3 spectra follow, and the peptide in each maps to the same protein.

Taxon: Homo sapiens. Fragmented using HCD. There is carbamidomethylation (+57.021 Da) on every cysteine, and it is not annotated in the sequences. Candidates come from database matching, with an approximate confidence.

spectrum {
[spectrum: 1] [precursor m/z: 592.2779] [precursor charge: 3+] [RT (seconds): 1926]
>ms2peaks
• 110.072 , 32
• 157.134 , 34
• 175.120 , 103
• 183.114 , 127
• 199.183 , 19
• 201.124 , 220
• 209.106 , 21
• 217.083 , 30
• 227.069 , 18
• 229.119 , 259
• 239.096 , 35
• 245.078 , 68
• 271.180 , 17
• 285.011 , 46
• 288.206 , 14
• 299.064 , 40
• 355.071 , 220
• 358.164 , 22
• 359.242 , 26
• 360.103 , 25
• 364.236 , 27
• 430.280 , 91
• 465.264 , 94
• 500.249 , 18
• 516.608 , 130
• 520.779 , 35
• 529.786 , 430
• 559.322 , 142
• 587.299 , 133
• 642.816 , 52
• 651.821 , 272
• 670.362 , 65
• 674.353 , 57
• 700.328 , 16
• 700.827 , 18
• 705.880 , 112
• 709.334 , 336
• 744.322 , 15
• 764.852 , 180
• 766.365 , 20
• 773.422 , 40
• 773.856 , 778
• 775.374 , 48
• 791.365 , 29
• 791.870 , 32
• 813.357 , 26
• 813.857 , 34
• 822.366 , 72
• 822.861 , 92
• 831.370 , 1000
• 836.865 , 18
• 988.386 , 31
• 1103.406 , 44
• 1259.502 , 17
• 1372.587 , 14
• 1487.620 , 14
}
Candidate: LDEDEDERVDEAALR (99%)
Ion assignments: 175.120 y1 +R, 288.206 y2 +L, 359.242 y3 +A, 430.280 y4 +A, 559.322 y5 +E, 674.353 y6 +D, 773.422 y7 +V, 465.264 y8(2+) +R, 529.786 y9(2+) +E, 587.299 y10(2+) +D, 651.821 y11(2+) +E, 709.334 y12(2+) +D, 773.856 y13(2+) +E, 831.370 y14(2+) +D, 229.119 b2 +LD, 358.164 b3 +E, 1487.620 b13, 271.180 y2-NH3, 520.779 y9-H2O(2+), 642.816 y11-H2O(2+), 700.328 y12-H2O(2+), 700.827 y12-NH3(2+), 764.852 y13-H2O(2+), 822.366 y14-H2O(2+), 822.861 y14-NH3(2+), 201.124 a2, 217.083 DE-CO internal, 227.069 DE-H2O internal, 245.078 DE internal, 360.103 DED internal, 500.249 DERV internal

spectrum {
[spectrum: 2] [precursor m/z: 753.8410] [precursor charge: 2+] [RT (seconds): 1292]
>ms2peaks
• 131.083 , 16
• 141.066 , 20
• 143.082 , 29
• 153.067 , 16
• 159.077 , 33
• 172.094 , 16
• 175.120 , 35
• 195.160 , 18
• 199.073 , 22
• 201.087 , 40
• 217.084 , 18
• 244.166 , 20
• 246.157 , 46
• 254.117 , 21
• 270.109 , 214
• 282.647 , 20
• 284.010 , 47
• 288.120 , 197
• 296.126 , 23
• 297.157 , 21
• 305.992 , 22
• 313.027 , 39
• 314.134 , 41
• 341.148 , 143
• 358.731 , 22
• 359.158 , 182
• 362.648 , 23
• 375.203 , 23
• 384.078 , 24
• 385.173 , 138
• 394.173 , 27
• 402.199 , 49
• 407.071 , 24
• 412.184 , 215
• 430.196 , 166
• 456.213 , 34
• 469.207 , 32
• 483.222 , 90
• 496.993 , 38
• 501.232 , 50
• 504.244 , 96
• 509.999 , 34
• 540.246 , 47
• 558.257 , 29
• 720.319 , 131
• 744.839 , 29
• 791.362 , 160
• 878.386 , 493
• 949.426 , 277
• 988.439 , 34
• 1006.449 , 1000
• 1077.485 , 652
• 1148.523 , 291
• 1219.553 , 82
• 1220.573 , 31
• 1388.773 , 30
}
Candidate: ASEAAAGASATDEEAR (99%)
Ion assignments: 175.120 y1 +R, 246.157 y2 +A, 375.203 y3 +E, 504.244 y4 +E, 720.319 y6 +TD, 791.362 y7 +A, 878.386 y8 +S, 949.426 y9 +A, 1006.449 y10 +G, 1077.485 y11 +A, 1148.523 y12 +A, 1219.553 y13 +A, 159.077 b2 +AS, 288.120 b3 +E, 359.158 b4 +A, 430.196 b5 +A, 501.232 b6 +A, 558.257 b7 +G, 988.439 y10-H2O, 141.066 b2-H2O, 270.109 b3-H2O, 341.148 b4-H2O, 412.184 b5-H2O, 483.222 b6-H2O, 540.246 b7-H2O, 131.083 a2, 402.199 a5, 744.839 precursor-H2O(2+), 143.082 AA internal, 199.073 SE-H2O internal, 201.087 EA internal, 217.084 SE internal

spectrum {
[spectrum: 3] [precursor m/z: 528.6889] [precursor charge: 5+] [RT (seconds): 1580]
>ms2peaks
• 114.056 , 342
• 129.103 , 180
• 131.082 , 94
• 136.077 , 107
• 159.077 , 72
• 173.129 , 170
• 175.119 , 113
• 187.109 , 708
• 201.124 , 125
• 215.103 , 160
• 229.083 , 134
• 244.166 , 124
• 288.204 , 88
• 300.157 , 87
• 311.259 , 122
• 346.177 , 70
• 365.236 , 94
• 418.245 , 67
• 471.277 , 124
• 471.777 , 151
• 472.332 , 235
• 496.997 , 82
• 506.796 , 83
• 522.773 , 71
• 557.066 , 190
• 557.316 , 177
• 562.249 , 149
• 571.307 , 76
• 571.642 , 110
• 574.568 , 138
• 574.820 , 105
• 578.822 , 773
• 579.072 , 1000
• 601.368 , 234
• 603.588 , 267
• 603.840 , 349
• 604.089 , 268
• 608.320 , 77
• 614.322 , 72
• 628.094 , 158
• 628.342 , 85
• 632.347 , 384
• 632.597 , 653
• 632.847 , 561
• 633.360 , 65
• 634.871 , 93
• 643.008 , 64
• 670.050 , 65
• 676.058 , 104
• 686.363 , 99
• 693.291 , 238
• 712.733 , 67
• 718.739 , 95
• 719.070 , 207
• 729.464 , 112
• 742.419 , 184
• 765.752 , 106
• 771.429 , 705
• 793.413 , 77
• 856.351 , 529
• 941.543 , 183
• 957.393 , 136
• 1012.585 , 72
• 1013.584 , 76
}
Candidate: (+42.01)-ADVSAEEKKKQDQKAPDKEAILR (99%)
Ion assignments: 175.119 y1 +R, 288.204 y2 +L, 472.332 y4 +AI, 601.368 y5 +E, 729.464 y6 +K, 365.236 y6(2+), 941.543 y8 +PD, 471.277 y8(2+), 1012.585 y9 +A, 506.796 y9(2+), 634.871 y11(2+) +QK, 718.739 y18(3+), 742.419 y19(3+) +A, 771.429 y20(3+) +S, 114.056 b1 +(+42.01)-A, 229.083 b2 +D, 300.157 a3, 719.070 y18(3+) M+1, 1013.584 y9 M+1

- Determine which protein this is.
  Ubiquitin-associated domain-containing protein 1 (UBAC1, Q9BSL1).

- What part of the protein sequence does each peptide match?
  ADVSAEEKKKQDQKAPDKEAILR (104-126), LDEDEDERVDEAALR (184-198), ASEAAAGASATDEEAR (256-271).

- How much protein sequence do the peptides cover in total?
  54 of 405 residues, which is 13%.